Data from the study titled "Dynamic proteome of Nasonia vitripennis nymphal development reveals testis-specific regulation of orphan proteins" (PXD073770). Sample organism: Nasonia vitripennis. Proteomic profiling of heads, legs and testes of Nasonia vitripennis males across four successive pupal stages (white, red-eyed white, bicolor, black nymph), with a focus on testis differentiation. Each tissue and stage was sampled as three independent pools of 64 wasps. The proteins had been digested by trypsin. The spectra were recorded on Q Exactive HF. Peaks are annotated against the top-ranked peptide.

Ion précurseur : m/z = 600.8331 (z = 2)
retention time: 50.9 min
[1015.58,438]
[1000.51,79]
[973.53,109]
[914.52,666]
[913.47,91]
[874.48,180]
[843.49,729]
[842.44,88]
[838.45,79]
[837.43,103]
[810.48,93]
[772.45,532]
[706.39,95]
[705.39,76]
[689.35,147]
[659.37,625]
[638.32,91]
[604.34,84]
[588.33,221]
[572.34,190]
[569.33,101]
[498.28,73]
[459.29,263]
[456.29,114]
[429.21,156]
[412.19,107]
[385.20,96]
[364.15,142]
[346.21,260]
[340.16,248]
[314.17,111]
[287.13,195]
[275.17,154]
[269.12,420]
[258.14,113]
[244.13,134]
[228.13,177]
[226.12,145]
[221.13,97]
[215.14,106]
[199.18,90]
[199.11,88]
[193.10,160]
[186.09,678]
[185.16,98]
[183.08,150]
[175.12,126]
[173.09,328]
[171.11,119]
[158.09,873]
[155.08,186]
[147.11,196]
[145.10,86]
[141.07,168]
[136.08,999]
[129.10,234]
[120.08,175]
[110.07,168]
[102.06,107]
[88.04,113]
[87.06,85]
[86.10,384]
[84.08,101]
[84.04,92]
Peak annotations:
y1: 147.11
y2: 275.17
y3: 346.21
y4: 459.29
y5: 588.33
y6: 659.37
y7: 772.45
y8: 843.49
y9: 914.52
y10: 1015.58
b2: 186.09
b3: 287.13
b5: 429.21
y1-H2O: 129.10
y2-NH3: 258.14
b3-H2O: 269.12
b4-H2O: 340.16
b5-NH3: 412.19
a1: 87.06
a2: 158.09
int. AT-CO: 145.10
int. AT-H2O: 155.08
int. AT: 173.09
int. ATA-H2O: 226.12
int. ATA: 244.13
int. IAE: 314.17
int. AIAE: 385.20
immonium E-H2O: 84.04
immonium K-NH3: 84.08
immonium L/I: 86.10
immonium E: 102.06
Peptide matches:
1. NATAAIAELAQK (99%)
Modified residues: none
Calculated mass: 1199.6510 Da
Precursor mass error: +0.5 ppm
Explained intensity: 65%
Bond coverage: 10 of 11
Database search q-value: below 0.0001
From protein: Dolichyl-diphosphooligosaccharide--protein glycosyltransferase subunit 1 (100116460, A0A7M7J4Z7)
Residues: 520-531
Taxon: Nasonia vitripennis
Residues the ladder does not order: N1-A2